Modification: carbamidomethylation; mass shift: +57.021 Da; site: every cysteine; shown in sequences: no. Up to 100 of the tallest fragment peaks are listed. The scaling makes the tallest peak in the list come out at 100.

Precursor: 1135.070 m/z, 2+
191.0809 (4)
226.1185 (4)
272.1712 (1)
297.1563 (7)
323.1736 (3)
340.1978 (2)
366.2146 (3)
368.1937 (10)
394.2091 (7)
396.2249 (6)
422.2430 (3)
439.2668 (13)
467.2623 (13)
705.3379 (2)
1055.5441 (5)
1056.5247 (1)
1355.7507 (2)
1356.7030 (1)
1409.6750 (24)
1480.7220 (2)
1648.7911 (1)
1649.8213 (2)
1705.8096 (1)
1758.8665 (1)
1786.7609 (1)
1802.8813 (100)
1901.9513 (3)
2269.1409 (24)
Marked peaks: y20 1802.8813; y15 1409.6750; parent 2269.1409; b6 467.2623; a6 439.2668; b5 368.1937; internal PGPAA 394.2091; b4 297.1563; internal PGAAV 396.2249; b3 226.1185; y21 1901.9513; internal PGPA 323.1736; a5 340.1978; y15++ 705.3379; y16 1480.7220; y2 272.1712; y18 1648.7911; y19 1705.8096
Call: APGAAVPGPAAPAADTTTGHGAGTPR
Match confidence: 90%
Modified residues: none
Chemical formula: C96H153N31O33
Theoretical neutral mass: 2268.1247 Da
Intensity explained: 91%
Cleavages seen: 9 of 25
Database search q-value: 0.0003

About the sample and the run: This one is from Streptomyces rimosus subsp. rimosus. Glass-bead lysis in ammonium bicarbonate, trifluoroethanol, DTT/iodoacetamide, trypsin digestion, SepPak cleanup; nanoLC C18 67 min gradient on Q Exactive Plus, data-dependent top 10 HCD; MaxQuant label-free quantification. The sample: material: cells. Protease used: trypsin. Fragment m/z values are singly charged equivalents where a charge could be assigned, and as recorded otherwise.